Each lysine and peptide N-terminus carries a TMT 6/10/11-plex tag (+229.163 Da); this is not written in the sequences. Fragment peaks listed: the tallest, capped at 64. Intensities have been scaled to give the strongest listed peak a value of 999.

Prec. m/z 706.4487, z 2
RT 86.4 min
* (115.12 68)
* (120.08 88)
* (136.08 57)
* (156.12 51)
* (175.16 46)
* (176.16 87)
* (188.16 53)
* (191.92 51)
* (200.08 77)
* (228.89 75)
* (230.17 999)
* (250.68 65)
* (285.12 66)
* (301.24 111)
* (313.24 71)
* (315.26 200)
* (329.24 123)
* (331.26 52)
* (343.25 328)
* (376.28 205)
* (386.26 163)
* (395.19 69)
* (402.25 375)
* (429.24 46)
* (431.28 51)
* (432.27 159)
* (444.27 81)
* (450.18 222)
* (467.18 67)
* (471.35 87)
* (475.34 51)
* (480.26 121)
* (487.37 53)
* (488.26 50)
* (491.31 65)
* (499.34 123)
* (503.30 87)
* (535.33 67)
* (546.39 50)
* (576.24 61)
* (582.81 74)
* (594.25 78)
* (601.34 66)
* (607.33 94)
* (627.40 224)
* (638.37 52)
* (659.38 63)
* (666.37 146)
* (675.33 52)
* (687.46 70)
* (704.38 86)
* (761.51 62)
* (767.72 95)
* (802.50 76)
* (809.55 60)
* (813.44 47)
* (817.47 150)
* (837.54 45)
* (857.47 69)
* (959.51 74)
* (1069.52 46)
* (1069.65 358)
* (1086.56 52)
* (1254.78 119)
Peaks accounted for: 376.28: y1, 475.34: y2, 546.39: y3, 802.50: y5, 1069.65: y8, 535.33: y8(2+), 343.25: b1, 315.26: a1, 230.17: tag ion
Best candidate: IPAVQQAVK - fairly high
Mods: only the fixed ones
Calculated monoisotopic mass: 1410.8964 Da
Error: -9.6 ppm
Share of listed intensity explained: 33%
Bonds covered: 5 of 8
Observed mass: 1410.883 Da
Residues the ladder does not order: P2-V4

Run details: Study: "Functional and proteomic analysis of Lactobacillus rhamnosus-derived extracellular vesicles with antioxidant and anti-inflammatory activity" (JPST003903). The sample was prepared from Lacticaseibacillus rhamnosus. The sample: strain: BS-Pro-8 (KCTC 15876BP); material: bacterial vesicles (extracellular vesicles and cell-derived vesicles, pooled); method: TMT 6-plex, nano-LC C18, Orbitrap Exploris 480; tmt channels: extracellular vesicles and cell-derived vesicles. Cleavage enzyme: trypsin. Fragmentation used: HCD.